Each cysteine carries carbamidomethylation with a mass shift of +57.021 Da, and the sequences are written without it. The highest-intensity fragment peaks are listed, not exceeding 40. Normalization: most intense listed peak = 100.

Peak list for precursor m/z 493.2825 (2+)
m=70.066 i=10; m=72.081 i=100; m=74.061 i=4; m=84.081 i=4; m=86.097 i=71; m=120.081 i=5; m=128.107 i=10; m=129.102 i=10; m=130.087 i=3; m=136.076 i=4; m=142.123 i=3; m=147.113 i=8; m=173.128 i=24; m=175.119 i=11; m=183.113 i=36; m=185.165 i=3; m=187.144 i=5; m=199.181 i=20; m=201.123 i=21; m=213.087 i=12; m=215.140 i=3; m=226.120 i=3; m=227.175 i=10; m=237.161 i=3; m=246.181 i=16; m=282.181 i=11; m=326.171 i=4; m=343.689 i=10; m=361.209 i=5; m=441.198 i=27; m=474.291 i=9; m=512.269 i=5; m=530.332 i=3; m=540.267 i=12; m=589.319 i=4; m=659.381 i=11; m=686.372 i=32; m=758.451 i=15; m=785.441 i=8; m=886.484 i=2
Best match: VTVPDIDVK [99%]
Elemental formula: C44H76N10O15; Precursor error: +1.3 ppm; Explained intensity: 81%; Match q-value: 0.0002; Order not fixed by the main ion series: none
What each peak is:
72.08: imm(V)
86.10: imm(L/I)
183.11: b2-H2O
686.37: y6
441.20: int. PDID
173.13: a2
201.12: b2
246.18: y2
213.09: int. PD
540.27: int. PDIDV
282.18: b3-H2O
129.10: y1-H2O
70.07: imm(P)
343.69: y6^2+
474.29: y4
147.11: y1
785.44: y7
361.21: y3
512.27: b5
326.17: int. PDI
74.06: imm(T)
84.08: imm(K-NH3)
589.32: y5
130.09: y1-NH3
886.48: y8

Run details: Species sampled: Sus scrofa domesticus. Sample conditions: material: decellularized heart extracellular matrix hydrogel. Enzyme used for proteolysis: trypsin. Instrument = Q Exactive HF; fragmentation = HCD.